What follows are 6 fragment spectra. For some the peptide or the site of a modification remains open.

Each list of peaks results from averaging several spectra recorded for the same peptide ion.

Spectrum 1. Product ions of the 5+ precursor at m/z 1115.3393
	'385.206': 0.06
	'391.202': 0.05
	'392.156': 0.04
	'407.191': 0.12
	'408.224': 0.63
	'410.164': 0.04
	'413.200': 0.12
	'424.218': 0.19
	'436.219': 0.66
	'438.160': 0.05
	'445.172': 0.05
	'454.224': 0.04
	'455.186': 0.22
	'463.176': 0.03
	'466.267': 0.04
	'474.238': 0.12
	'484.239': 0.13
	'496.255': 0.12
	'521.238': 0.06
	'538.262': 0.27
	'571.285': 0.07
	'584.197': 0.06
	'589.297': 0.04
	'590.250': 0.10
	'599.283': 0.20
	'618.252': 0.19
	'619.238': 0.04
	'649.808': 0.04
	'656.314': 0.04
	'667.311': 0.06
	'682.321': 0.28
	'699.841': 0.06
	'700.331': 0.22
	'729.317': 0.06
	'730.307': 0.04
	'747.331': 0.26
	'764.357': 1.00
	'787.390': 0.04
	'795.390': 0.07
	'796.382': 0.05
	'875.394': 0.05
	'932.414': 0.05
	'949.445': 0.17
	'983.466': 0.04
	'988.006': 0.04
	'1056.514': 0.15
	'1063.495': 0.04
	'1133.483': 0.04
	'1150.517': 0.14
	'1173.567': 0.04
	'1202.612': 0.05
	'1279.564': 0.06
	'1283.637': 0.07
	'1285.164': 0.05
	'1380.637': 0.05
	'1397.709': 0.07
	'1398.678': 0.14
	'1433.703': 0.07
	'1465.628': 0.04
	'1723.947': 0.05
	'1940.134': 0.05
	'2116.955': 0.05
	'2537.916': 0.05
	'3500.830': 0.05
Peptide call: EPQVYTLPPSREEMTKNQVSLTC[+57.0215]LVKGFYPSDIAVEWESNGQPENNYK
Certainty: 0.60
Could also be: none of these - 0.40
Ion assignments:
	'385.206': 0.06 "?"
	'391.202': 0.05 "int. QVY"
	'392.156': 0.04 "int. NNY"
	'407.191': 0.12 "y3-NH3+"
	'408.224': 0.63 "?"
	'410.164': 0.04 "?"
	'413.200': 0.12 "int. PSDI"
	'424.218': 0.19 "y3+"
	'436.219': 0.66 "b4-H2O+"
	'438.160': 0.05 "?"
	'445.172': 0.05 "int. EWE"
	'454.224': 0.04 "b4+"
	'455.186': 0.22 "int. PENN"
	'463.176': 0.03 "?"
	'466.267': 0.04 "?"
	'474.238': 0.12 "int. TC[+57.0215]LV"
	'484.239': 0.13 "int. PSDIA"
	'496.255': 0.12 "int. KGFY"
	'521.238': 0.06 "y4-NH3+"
	'538.262': 0.27 "y4+"
	'571.285': 0.07 "?"
	'584.197': 0.06 "?"
	'589.297': 0.04 "int. PQVYT"
	'590.250': 0.10 "?"
	'599.283': 0.20 "b5-H2O+"
	'618.252': 0.19 "int. PENNY"
	'619.238': 0.04 "?"
	'649.808': 0.04 "?"
	'656.314': 0.04 "?"
	'667.311': 0.06 "y5+"
	'682.321': 0.28 "?"
	'699.841': 0.06 "?"
	'700.331': 0.22 "b6-H2O+"
	'729.317': 0.06 "?"
	'730.307': 0.04 "?"
	'747.331': 0.26 "y6-NH3+"
	'764.357': 1.00 "y6+"
	'787.390': 0.04 "?"
	'795.390': 0.07 "?"
	'796.382': 0.05 "?"
	'875.394': 0.05 "y7-NH3+"
	'932.414': 0.05 "y8-NH3+"
	'949.445': 0.17 "y8+"
	'983.466': 0.04 "?"
	'988.006': 0.04 "?"
	'1056.514': 0.15 "b18-NH3++"
	'1063.495': 0.04 "y9+"
	'1133.483': 0.04 "y10-NH3+"
	'1150.517': 0.14 "y10+"
	'1173.567': 0.04 "?"
	'1202.612': 0.05 "?"
	'1279.564': 0.06 "y11+"
	'1283.637': 0.07 "?"
	'1285.164': 0.05 "?"
	'1380.637': 0.05 "?"
	'1397.709': 0.07 "b12+"
	'1398.678': 0.14 "?"
	'1433.703': 0.07 "y25-H2O++"
	'1465.628': 0.04 "y12+"
	'1723.947': 0.05 "?"
	'1940.134': 0.05 "?"
	'2116.955': 0.05 "?"
	'2537.916': 0.05 "?"
	'3500.830': 0.05 "?"

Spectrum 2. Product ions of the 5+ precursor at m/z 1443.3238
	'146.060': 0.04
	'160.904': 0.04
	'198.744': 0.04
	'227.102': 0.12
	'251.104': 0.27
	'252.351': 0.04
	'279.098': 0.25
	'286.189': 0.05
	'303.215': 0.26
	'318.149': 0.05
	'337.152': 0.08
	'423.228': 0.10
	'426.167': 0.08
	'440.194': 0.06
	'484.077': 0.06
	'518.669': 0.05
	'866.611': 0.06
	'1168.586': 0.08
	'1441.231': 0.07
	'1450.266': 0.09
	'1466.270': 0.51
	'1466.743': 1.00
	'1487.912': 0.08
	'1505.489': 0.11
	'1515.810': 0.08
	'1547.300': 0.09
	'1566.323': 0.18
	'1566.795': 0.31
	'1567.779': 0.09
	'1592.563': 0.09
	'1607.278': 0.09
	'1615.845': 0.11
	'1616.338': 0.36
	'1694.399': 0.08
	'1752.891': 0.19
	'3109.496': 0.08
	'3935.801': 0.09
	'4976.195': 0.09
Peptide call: DYFPEPVTVSWNSGALTSGVHTFPAVLQSSGLYSLSSVVTVPSSSLGTQ[+0.9840]TYIC[+57.0215]NVNHKPSNTKVDKR
Certainty: 0.15
Could also be: DYFPEPVTVSWNSGALTSGVHTFPAVLQSSGLYSLSSVVTVPSSSLGTQTYIC[+57.0215]NVN[+0.9840]HKPSNTKVDKR - 0.15; DYFPEPVTVSWNSGALTSGVHTFPAVLQSSGLYSLSSVVTVPSSSLGTQTYIC[+57.0215]N[+0.9840]VNHKPSNTKVDKR - 0.15; DYFPEPVTVSWNSGALTSGVHTFPAVLQSSGLYSLSSVVTVPSSSLGTQTYIC[+57.0215]NVNHKPSN[+0.9840]TKVDKR - 0.10; none of these - 0.45
Ion assignments under the best match:
	'146.060': 0.04 "?"
	'160.904': 0.04 "?"
	'198.744': 0.04 "?"
	'227.102': 0.12 "int. PE"
	'251.104': 0.27 "a2+"
	'252.351': 0.04 "?"
	'279.098': 0.25 "b2+"
	'286.189': 0.05 "y2-NH3+"
	'303.215': 0.26 "y2+"
	'318.149': 0.05 "?"
	'337.152': 0.08 "?"
	'423.228': 0.10 "int. PEPV"
	'426.167': 0.08 "b3+"
	'440.194': 0.06 "?"
	'484.077': 0.06 "?"
	'518.669': 0.05 "?"
	'866.611': 0.06 "?"
	'1168.586': 0.08 "?"
	'1441.231': 0.07 "?"
	'1450.266': 0.09 "?"
	'1466.270': 0.51 "?"
	'1466.743': 1.00 "y26++"
	'1487.912': 0.08 "?"
	'1505.489': 0.11 "?"
	'1515.810': 0.08 "?"
	'1547.300': 0.09 "?"
	'1566.323': 0.18 "?"
	'1566.795': 0.31 "y28++"
	'1567.779': 0.09 "?"
	'1592.563': 0.09 "?"
	'1607.278': 0.09 "?"
	'1615.845': 0.11 "?"
	'1616.338': 0.36 "y29++"
	'1694.399': 0.08 "?"
	'1752.891': 0.19 "y32++"
	'3109.496': 0.08 "?"
	'3935.801': 0.09 "?"
	'4976.195': 0.09 "?"

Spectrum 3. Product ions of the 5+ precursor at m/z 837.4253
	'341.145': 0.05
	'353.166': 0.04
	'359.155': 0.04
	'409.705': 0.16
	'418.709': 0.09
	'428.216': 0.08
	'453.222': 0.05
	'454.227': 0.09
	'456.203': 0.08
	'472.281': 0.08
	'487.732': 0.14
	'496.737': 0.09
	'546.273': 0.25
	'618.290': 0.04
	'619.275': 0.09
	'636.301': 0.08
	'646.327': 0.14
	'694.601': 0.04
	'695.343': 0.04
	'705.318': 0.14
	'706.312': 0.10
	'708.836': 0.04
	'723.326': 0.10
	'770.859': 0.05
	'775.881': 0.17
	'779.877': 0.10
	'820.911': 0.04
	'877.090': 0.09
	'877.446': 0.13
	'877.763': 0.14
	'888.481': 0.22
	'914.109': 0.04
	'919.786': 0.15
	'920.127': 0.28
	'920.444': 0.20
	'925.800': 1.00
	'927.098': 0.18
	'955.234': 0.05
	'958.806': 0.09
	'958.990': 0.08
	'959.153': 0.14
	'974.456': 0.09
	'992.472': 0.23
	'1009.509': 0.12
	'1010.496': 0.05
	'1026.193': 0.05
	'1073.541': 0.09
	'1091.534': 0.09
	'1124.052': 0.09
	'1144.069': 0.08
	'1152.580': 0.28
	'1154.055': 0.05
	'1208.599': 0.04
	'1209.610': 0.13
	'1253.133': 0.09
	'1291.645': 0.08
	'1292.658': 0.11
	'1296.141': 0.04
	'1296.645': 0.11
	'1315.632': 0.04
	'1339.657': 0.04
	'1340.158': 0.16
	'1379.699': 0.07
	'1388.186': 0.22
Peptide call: QSSGLYSLSSVVTVPSSSLGTQTYIC[+57.0215]NVNHKPSNTKVDK
Certainty: 0.90
Could also be: -
PTMs: carbamidomethylation on C26
Ion assignments:
	'341.145': 0.05 "?"
	'353.166': 0.04 "?"
	'359.155': 0.04 "int. PSSS"
	'409.705': 0.16 "?"
	'418.709': 0.09 "?"
	'428.216': 0.08 "?"
	'453.222': 0.05 "?"
	'454.227': 0.09 "?"
	'456.203': 0.08 "b5-NH3+"
	'472.281': 0.08 "y4-NH3+"
	'487.732': 0.14 "?"
	'496.737': 0.09 "?"
	'546.273': 0.25 "?"
	'618.290': 0.04 "b6-H2O+"
	'619.275': 0.09 "b6-NH3+"
	'636.301': 0.08 "b6+"
	'646.327': 0.14 "?"
	'694.601': 0.04 "?"
	'695.343': 0.04 "a7+"
	'705.318': 0.14 "b7-H2O+"
	'706.312': 0.10 "b7-NH3+"
	'708.836': 0.04 "?"
	'723.326': 0.10 "b7+"
	'770.859': 0.05 "?"
	'775.881': 0.17 "?"
	'779.877': 0.10 "?"
	'820.911': 0.04 "y14++"
	'877.090': 0.09 "?"
	'877.446': 0.13 "y15++"
	'877.763': 0.14 "?"
	'888.481': 0.22 "y8+"
	'914.109': 0.04 "?"
	'919.786': 0.15 "?"
	'920.127': 0.28 "?"
	'920.444': 0.20 "?"
	'925.800': 1.00 "y25+++"
	'927.098': 0.18 "?"
	'955.234': 0.05 "?"
	'958.806': 0.09 "y26+++"
	'958.990': 0.08 "y16++"
	'959.153': 0.14 "y26+++ M+1"
	'974.456': 0.09 "?"
	'992.472': 0.23 "y27+++"
	'1009.509': 0.12 "y17++"
	'1010.496': 0.05 "b10+"
	'1026.193': 0.05 "?"
	'1073.541': 0.09 "y18++"
	'1091.534': 0.09 "b11-H2O+"
	'1124.052': 0.09 "y19++"
	'1144.069': 0.08 "y20-NH3++"
	'1152.580': 0.28 "y20++"
	'1154.055': 0.05 "?"
	'1208.599': 0.04 "b12+"
	'1209.610': 0.13 "?"
	'1253.133': 0.09 "?"
	'1291.645': 0.08 "b13-H2O+"
	'1292.658': 0.11 "b13-NH3+"
	'1296.141': 0.04 "y23++"
	'1296.645': 0.11 "y23++ M+1"
	'1315.632': 0.04 "?"
	'1339.657': 0.04 "y24++"
	'1340.158': 0.16 "?"
	'1379.699': 0.07 "y25-NH3++"
	'1388.186': 0.22 "y25++"

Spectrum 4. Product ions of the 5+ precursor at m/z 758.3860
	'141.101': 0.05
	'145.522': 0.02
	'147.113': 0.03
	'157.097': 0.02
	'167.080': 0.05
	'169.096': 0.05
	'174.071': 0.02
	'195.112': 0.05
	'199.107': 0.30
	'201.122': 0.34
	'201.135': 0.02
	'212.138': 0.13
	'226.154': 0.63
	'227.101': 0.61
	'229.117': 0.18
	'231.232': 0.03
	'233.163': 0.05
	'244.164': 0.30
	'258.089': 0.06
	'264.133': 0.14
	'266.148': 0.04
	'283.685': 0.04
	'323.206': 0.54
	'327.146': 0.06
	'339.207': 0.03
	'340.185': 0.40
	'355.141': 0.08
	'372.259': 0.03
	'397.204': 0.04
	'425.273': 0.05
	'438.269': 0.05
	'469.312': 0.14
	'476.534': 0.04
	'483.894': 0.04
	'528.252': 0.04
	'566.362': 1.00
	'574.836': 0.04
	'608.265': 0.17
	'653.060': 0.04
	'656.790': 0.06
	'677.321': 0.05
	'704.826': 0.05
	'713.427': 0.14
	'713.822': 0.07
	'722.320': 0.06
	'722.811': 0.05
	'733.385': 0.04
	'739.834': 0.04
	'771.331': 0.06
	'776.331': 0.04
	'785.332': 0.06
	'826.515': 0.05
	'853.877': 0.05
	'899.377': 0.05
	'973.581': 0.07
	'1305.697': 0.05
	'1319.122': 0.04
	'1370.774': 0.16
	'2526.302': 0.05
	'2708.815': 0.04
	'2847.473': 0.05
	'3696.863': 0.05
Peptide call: VEPKSC[+57.0215]DKTHTC[+57.0215]PPC[+57.0215]PAPELLGGPSVFLFPPKPK
Certainty: 0.90
Could also be: -
PTMs: carbamidomethylation on C6, carbamidomethylation on C12 and carbamidomethylation on C15
Ion assignments:
	'141.101': 0.05 "?"
	'145.522': 0.02 "?"
	'147.113': 0.03 "y1+"
	'157.097': 0.02 "?"
	'167.080': 0.05 "?"
	'169.096': 0.05 "?"
	'174.071': 0.02 "?"
	'195.112': 0.05 "?"
	'199.107': 0.30 "?"
	'201.122': 0.34 "a2+"
	'201.135': 0.02 "?"
	'212.138': 0.13 "?"
	'226.154': 0.63 "y2-H2O+"
	'227.101': 0.61 "?"
	'229.117': 0.18 "b2+"
	'231.232': 0.03 "?"
	'233.163': 0.05 "?"
	'244.164': 0.30 "y2+"
	'258.089': 0.06 "?"
	'264.133': 0.14 "?"
	'266.148': 0.04 "int. PAP"
	'283.685': 0.04 "y5++"
	'323.206': 0.54 "int. PPK"
	'327.146': 0.06 "?"
	'339.207': 0.03 "?"
	'340.185': 0.40 "int. PEL"
	'355.141': 0.08 "int. C[+57.0215]PP"
	'372.259': 0.03 "y3+"
	'397.204': 0.04 "?"
	'425.273': 0.05 "?"
	'438.269': 0.05 "?"
	'469.312': 0.14 "y4+"
	'476.534': 0.04 "?"
	'483.894': 0.04 "?"
	'528.252': 0.04 "?"
	'566.362': 1.00 "y5+"
	'574.836': 0.04 "?"
	'608.265': 0.17 "?"
	'653.060': 0.04 "?"
	'656.790': 0.06 "?"
	'677.321': 0.05 "?"
	'704.826': 0.05 "?"
	'713.427': 0.14 "y6+"
	'713.822': 0.07 "?"
	'722.320': 0.06 "b12++"
	'722.811': 0.05 "b12++ M+1"
	'733.385': 0.04 "?"
	'739.834': 0.04 "?"
	'771.331': 0.06 "?"
	'776.331': 0.04 "?"
	'785.332': 0.06 "?"
	'826.515': 0.05 "y7+"
	'853.877': 0.05 "?"
	'899.377': 0.05 "b15++"
	'973.581': 0.07 "y8+"
	'1305.697': 0.05 "?"
	'1319.122': 0.04 "?"
	'1370.774': 0.16 "y13+"
	'2526.302': 0.05 "?"
	'2708.815': 0.04 "?"
	'2847.473': 0.05 "?"
	'3696.863': 0.05 "?"

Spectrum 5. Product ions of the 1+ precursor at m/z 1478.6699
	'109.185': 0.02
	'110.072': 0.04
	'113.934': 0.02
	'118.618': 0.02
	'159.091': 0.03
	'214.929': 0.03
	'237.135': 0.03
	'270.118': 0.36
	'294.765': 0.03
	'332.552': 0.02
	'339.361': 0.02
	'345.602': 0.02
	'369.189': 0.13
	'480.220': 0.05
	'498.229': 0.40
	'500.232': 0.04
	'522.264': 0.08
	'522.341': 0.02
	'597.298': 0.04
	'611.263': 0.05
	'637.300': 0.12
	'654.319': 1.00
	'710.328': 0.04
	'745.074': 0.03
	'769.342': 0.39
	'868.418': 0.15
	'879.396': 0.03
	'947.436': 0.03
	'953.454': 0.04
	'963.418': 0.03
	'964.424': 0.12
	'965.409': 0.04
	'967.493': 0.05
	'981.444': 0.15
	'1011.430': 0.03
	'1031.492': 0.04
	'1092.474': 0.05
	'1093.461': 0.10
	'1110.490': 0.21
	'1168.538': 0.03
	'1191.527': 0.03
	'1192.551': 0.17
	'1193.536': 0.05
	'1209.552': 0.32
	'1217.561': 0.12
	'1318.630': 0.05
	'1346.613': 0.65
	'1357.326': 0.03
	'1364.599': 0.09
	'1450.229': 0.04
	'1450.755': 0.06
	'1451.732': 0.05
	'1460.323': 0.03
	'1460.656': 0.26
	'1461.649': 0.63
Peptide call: FNWYVDGVEVHN
Certainty: 0.99
Could also be: -
PTMs: none
Ion assignments:
	'109.185': 0.02 "?"
	'110.072': 0.04 "immonium H"
	'113.934': 0.02 "?"
	'118.618': 0.02 "?"
	'159.091': 0.03 "immonium W"
	'214.929': 0.03 "?"
	'237.135': 0.03 "int. VH"
	'270.118': 0.36 "y2+"
	'294.765': 0.03 "?"
	'332.552': 0.02 "?"
	'339.361': 0.02 "?"
	'345.602': 0.02 "?"
	'369.189': 0.13 "y3+"
	'480.220': 0.05 "y4-H2O+"
	'498.229': 0.40 "y4+"
	'500.232': 0.04 "?"
	'522.264': 0.08 "?"
	'522.341': 0.02 "?"
	'597.298': 0.04 "y5+"
	'611.263': 0.05 "b4+"
	'637.300': 0.12 "y6-NH3+"
	'654.319': 1.00 "y6+"
	'710.328': 0.04 "b5+"
	'745.074': 0.03 "?"
	'769.342': 0.39 "y7+"
	'868.418': 0.15 "y8+"
	'879.396': 0.03 "?"
	'947.436': 0.03 "?"
	'953.454': 0.04 "a8+"
	'963.418': 0.03 "?"
	'964.424': 0.12 "b8-NH3+"
	'965.409': 0.04 "?"
	'967.493': 0.05 "?"
	'981.444': 0.15 "b8+"
	'1011.430': 0.03 "?"
	'1031.492': 0.04 "y9+"
	'1092.474': 0.05 "b9-H2O+"
	'1093.461': 0.10 "b9-NH3+"
	'1110.490': 0.21 "b9+"
	'1168.538': 0.03 "?"
	'1191.527': 0.03 "b10-H2O+"
	'1192.551': 0.17 "?"
	'1193.536': 0.05 "?"
	'1209.552': 0.32 "b10+"
	'1217.561': 0.12 "y10+"
	'1318.630': 0.05 "a11+"
	'1346.613': 0.65 "b11+"
	'1357.326': 0.03 "?"
	'1364.599': 0.09 "?"
	'1450.229': 0.04 "?"
	'1450.755': 0.06 "?"
	'1451.732': 0.05 "?"
	'1460.323': 0.03 "?"
	'1460.656': 0.26 "precursor-H2O+"
	'1461.649': 0.63 "precursor-NH3+"

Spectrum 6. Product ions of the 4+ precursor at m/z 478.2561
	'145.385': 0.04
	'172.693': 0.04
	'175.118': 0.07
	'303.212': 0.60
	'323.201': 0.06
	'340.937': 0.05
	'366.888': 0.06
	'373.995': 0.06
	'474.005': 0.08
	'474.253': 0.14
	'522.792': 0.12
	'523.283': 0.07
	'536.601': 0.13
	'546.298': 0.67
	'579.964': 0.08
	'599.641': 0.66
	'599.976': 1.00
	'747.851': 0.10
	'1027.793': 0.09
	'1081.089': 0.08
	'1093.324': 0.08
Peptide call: IC[+57.0215]NVNHKPSNTKVDKR
Certainty: 0.90
Could also be: -
PTMs: carbamidomethylation on C2
Ion assignments:
	'145.385': 0.04 "?"
	'172.693': 0.04 "?"
	'175.118': 0.07 "y1+"
	'303.212': 0.60 "y2+"
	'323.201': 0.06 "y5++"
	'340.937': 0.05 "?"
	'366.888': 0.06 "?"
	'373.995': 0.06 "?"
	'474.005': 0.08 "?"
	'474.253': 0.14 "?"
	'522.792': 0.12 "y9++"
	'523.283': 0.07 "?"
	'536.601': 0.13 "b14+++"
	'546.298': 0.67 "y14+++"
	'579.964': 0.08 "?"
	'599.641': 0.66 "y15+++"
	'599.976': 1.00 "y15+++ M+1"
	'747.851': 0.10 "?"
	'1027.793': 0.09 "?"
	'1081.089': 0.08 "?"
	'1093.324': 0.08 "?"

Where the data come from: Fragmentation | HCD.